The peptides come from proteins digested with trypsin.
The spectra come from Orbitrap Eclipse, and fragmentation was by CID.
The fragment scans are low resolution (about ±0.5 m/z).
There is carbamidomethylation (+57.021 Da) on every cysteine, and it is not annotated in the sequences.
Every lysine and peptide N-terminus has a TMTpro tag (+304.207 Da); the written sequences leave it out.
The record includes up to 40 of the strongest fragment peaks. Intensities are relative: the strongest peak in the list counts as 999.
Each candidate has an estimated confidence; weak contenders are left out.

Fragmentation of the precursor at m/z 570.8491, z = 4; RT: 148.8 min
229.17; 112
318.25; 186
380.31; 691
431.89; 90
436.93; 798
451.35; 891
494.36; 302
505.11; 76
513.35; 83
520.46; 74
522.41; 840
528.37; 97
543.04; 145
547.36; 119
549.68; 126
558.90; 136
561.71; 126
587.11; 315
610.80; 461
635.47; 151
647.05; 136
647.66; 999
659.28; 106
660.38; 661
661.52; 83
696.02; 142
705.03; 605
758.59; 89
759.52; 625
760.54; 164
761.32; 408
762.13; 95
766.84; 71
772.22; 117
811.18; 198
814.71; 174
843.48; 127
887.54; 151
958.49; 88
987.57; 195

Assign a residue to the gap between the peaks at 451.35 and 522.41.
Gap: 71.06 | Match: alanine (A) | Residue mass: 71.04

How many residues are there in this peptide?
Its length is 15 residues.

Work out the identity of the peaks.
451.35 y1; 522.41 y2; 635.47 y3; 318.25 y3 2+; 647.66 y9 2+; 705.03 y10 2+; 761.32 y11 2+; 811.18 y12 2+; 547.36 b2; 660.38 b3; 759.52 b4; 380.31 b4 2+; 436.93 b5 2+; 987.57 b6; 494.36 b6 2+; 543.04 b7 2+; 766.84 b11 2+; 696.02 y10-H2O 2+; 814.71 b12-H2O 2+; 661.52 b3 M+1; 760.54 b4 M+1

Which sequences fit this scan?
* ELLVLDPEAFTILAK [0.99]

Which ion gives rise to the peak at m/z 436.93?
The annotation at m/z 436.93 is b5 2+, which stands for the first 5 residues (ELLVL), charge 2+.

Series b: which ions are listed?
b2, b3, b4, b5, b6, b7 and b11.